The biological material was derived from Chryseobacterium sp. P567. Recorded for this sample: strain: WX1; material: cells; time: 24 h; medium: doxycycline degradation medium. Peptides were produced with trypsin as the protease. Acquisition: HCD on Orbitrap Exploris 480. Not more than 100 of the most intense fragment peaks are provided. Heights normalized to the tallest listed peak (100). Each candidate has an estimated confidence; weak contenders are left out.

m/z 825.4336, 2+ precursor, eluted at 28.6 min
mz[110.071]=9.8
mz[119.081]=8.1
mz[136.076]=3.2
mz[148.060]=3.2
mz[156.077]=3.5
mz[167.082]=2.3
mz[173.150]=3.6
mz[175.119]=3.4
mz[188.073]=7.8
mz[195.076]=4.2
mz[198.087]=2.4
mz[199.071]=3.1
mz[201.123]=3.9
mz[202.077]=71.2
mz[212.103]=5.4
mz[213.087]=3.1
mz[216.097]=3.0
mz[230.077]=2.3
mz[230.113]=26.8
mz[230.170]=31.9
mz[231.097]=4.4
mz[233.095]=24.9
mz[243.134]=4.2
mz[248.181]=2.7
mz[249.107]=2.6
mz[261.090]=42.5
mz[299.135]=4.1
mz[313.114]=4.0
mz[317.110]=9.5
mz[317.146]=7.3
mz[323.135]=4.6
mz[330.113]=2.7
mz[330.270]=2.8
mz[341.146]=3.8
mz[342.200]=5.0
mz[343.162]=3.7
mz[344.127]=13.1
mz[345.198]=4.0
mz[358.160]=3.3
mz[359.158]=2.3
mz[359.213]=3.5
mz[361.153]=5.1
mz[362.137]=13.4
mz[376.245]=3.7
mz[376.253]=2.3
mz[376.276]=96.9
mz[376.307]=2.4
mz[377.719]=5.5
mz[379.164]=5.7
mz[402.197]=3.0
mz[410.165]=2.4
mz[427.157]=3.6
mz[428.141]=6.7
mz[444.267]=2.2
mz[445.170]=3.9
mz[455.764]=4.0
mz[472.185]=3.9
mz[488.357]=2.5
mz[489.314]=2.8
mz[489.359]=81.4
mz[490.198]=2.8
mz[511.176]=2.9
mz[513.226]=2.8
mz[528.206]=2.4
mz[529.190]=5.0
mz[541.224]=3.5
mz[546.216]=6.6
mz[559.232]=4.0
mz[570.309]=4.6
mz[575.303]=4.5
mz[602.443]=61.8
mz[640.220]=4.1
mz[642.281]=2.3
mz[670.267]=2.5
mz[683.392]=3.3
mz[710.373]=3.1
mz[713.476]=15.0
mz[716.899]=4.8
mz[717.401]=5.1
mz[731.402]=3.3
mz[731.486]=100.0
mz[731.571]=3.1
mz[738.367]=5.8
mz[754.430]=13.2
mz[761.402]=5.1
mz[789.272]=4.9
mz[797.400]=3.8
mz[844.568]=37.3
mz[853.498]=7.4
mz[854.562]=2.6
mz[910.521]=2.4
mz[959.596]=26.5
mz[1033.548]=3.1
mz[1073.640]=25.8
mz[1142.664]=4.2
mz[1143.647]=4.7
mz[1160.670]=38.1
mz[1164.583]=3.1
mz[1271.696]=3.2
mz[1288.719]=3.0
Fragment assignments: {"376.28": "y1 +K(tmt)", "489.36": "y2 +I", "602.44": "y3 +I", "731.49": "y4 +E", "844.57": "y5 +I", "959.60": "y6 +D", "1073.64": "y7 +N", "1160.67": "y8 +S", "1288.72": "y9 +Q", "261.09": "b2 +ME", "362.14": "b3 +T", "490.20": "b4 +Q", "713.48": "y4-H2O", "1142.66": "y8-H2O", "1143.65": "y8-NH3", "1271.70": "y9-NH3", "344.13": "b3-H2O", "472.19": "b4-H2O", "789.27": "b7-NH3", "233.10": "a2", "198.09": "internal-QS-H2O", "212.10": "internal-TQ-H2O", "213.09": "internal-ET-H2O", "216.10": "internal-QS", "230.08": "internal-ND", "230.11": "internal-TQ", "231.10": "internal-ET", "243.13": "internal-IE", "299.14": "internal-TQS-H2O", "317.11": "internal-SND", "317.15": "internal-TQS", "341.15": "internal-ETQ-H2O", "343.16": "internal-NDI", "358.16": "internal-DIE", "359.16": "internal-ETQ", "445.17": "internal-QSND", "230.17": "whole tag"}
Assignment: METQSNDIEIIK(tmt) 0.99
Modifications: a TMT 6/10/11-plex tag on K12 | Molecular formula: C67[13C]4H121N16[15N]O25S | Intensity explained: 69% | Protein match: DinB family protein (EU348_09755, A0A411DM62) | Residues: 1-12 | Precursor neutral mass: 1648.853 Da | Order not shown by the fragments: M1-E2